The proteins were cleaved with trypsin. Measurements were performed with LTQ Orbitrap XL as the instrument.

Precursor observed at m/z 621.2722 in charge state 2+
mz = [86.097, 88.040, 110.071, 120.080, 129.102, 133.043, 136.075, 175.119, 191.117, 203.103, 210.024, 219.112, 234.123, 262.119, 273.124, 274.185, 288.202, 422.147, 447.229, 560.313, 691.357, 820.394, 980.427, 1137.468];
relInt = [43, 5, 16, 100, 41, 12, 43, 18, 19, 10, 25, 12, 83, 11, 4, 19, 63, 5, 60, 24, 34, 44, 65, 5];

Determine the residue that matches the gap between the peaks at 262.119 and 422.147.
Gap: 160.028 | Match: cysteine (C) with carbamidomethylation | Residue mass: 160.031

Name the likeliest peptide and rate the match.
NFC[+57.0215]EMIGTNR [99%]

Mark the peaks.
175.119 y1, 447.229 y4, 560.313 y5, 691.357 y6, 820.394 y7, 980.427 y8, 262.119 b2, 422.147 b3, 234.123 a2, 86.097 imm(L/I), 120.080 imm(F), 133.043 imm(C(cam))